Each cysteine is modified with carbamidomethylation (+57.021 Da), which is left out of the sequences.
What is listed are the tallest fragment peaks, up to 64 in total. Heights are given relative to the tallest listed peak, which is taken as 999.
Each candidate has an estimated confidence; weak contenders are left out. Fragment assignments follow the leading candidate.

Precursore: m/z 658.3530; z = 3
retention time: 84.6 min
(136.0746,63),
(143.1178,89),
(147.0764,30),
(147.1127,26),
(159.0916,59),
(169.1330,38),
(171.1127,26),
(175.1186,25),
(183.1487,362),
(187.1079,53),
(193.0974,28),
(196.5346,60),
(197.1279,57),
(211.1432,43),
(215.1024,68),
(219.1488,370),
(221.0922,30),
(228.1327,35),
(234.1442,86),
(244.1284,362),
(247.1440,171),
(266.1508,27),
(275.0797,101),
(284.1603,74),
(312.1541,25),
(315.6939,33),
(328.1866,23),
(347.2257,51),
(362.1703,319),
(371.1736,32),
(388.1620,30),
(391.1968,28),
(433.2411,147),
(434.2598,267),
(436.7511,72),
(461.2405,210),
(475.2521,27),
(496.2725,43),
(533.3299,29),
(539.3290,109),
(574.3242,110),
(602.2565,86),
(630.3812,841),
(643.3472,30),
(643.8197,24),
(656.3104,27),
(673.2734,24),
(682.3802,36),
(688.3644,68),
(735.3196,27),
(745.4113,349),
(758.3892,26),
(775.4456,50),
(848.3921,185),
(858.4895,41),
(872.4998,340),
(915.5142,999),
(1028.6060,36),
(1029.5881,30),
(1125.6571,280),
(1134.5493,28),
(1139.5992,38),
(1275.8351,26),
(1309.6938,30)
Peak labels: y9 = 915.5142, y6 = 630.3812, a2 = 219.1488, int(PI-CO) = 183.1487, y7 = 745.4113, b3 = 362.1703, y11 = 1125.6571, y4 = 434.2598, b4 = 461.2405, b7 = 848.3921, b2 = 247.1440, a4 = 433.2411, b5 = 574.3242, int(NC) = 275.0797, int(IG-CO) = 143.1178, y2 = 234.1442, int(PVS) = 284.1603, int(VD) = 215.1024, b6 = 688.3644, int(PV) = 197.1279, int(VS) = 187.1079, y3 = 347.2257, int(PI) = 211.1432, int(PIGID) = 496.2725, y8 = 858.4895, int(PV-CO) = 169.1330, y10 = 1028.6060, int(IN) = 228.1327, y6²⁺ = 315.6939, int(CPI) = 371.1736, y12²⁺ = 643.3472, int(INC) = 388.1620, y5 = 533.3299, int(PVS-H2O) = 266.1508, int(IG) = 171.1127, y1 = 147.1127, int(DPV) = 312.1541, int(DVI) = 328.1866
Peptide call: FVDVINCPIGIDPVSLSK (high, 99%)
Mass error: +1.6 ppm | Matched intensity: 77% | Bonds covered: 16 of 17 | Precursor neutral mass: 1972.037 Da | Residues whose order the peaks leave open: F1-V2

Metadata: Derived from Sordaria macrospora. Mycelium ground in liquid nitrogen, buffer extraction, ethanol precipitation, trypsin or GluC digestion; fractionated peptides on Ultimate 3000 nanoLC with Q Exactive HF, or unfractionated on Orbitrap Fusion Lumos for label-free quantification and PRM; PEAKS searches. Sample details: strain: R19027 (wild type); genotype: wild type; genome: PRJNA391581; material: mycelium; time: 7 days; medium: BMM liquid medium; method: trypsin digestion, pH 8. Protease for the digest: trypsin.